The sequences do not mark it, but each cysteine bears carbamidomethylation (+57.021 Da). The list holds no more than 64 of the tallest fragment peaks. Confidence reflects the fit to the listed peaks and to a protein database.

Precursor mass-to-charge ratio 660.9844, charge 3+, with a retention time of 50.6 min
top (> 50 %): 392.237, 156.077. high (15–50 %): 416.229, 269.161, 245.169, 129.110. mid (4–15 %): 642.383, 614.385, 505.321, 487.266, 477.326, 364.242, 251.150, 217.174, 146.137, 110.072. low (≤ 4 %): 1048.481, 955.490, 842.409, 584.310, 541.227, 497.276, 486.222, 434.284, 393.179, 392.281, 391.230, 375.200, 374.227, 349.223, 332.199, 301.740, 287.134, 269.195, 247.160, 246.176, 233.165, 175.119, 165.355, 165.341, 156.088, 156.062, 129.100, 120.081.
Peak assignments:
mz,ion
175.119,y1
287.134,b3
486.222,b5
497.276,y4
584.310,y5
842.409,y8
955.490,y9
Best match: ASQAQPADQELGSNSPPQR
Confidence: 90%
Lower-ranked matches: none found
Modifications: none | Molecular formula: C80H129N27O32 | Theoretical neutral mass: 1979.9297 Da | Precursor error: +0.8 ppm | Explained intensity: 3% | From protein: Isoform 3 of Inactive dipeptidyl peptidase 10 (DPP10, Q8N608-3) | Organism: Homo sapiens

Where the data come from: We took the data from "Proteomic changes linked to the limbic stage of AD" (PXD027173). The origin of the sample is Homo sapiens. Cryostat sections lysed in SDS/DTT, alkylated, ethanol precipitated; lysines chemically acetylated with NAS-d3 for global/acetylome, or Fe(III)-IMAC phosphopeptide enrichment; tryptic digestion; nanoLC C18 on Q Exactive HF-X, top20 or top15 DDA. Sample details: material: brain tissue, entorhinal cortex; clinical group: Alzheimer's disease (Braak stage III-IV); extract: NAS-d3 chemical acetylation, unenriched peptides (global proteome and acetylome). The digestion used trypsin. Fragmented using HCD.